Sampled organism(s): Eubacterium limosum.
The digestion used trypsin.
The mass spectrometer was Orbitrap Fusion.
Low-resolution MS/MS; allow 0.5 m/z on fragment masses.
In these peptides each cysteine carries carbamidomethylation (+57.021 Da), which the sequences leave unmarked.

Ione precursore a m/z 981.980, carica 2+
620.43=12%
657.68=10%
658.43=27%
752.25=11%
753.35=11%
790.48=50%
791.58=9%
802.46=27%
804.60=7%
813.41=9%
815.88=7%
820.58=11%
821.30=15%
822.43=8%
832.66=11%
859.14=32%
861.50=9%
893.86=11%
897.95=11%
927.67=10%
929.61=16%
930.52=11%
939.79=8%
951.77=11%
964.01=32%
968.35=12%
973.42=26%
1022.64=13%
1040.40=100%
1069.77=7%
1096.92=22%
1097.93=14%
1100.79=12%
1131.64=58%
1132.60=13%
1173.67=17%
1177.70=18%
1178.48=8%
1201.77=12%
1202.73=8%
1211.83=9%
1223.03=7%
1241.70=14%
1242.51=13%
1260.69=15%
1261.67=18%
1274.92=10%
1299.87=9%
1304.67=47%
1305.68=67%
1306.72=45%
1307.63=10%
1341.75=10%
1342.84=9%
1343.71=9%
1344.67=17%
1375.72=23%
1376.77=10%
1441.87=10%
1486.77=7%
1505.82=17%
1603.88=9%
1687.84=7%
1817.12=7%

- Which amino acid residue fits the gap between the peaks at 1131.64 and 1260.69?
  A gap of 129.05 fits glutamate (E), residue mass 129.04.

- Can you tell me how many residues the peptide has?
  17 residues.

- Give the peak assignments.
  620.43: y(5)+, 790.48: y(7)+, 791.58: y(7)+ isotope, 802.46: y(14)++, 804.60: a(7)+, 859.14: y(15)++, 929.61: b(8)+, 930.52: b(8)+ isotope, 1131.64: y(10)+, 1132.60: y(10)+ isotope, 1173.67: b(10)+, 1260.69: y(11)+, 1343.71: b(12)+, 1375.72: y(12)+, 1376.77: y(12)+ isotope, 1486.77: y(13)-H2O+, 1603.88: y(14)+, 1687.84: b(15)+, 1817.12: b(16)+

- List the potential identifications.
  FVLVEDEPEDGLSKEEK
Confidence: 99%

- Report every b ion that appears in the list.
  b8, b10, b12, b15 and b16.

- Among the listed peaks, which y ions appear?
  y5, y7, y10, y11, y12, y14 and y15.

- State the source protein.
  High molecular weight rubredoxin (hrb_1, A0A6N3HNF0), residues 75 to 91 (not unique: other genes encoding it, 2).